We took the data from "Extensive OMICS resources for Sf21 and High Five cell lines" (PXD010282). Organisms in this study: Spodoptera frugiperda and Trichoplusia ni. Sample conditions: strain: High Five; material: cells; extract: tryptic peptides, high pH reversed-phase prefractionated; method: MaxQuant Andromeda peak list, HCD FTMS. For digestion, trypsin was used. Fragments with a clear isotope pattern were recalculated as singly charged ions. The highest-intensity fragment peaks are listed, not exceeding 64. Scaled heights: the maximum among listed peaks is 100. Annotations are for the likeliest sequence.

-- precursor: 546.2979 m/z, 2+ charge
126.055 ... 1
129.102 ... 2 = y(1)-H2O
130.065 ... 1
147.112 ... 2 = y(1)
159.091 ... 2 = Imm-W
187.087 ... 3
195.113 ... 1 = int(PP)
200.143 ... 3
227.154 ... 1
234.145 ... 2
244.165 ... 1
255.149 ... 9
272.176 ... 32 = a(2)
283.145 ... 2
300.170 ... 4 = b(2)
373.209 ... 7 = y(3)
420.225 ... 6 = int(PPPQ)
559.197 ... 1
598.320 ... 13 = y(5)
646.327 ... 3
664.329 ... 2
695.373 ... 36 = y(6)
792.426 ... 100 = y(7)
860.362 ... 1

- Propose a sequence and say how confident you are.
  1. WIPPPQPEK, probability 99%

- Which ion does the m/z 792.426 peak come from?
  Identity of m/z 792.426: y(7) - the last 7 residues (PPPQPEK), charge 1+.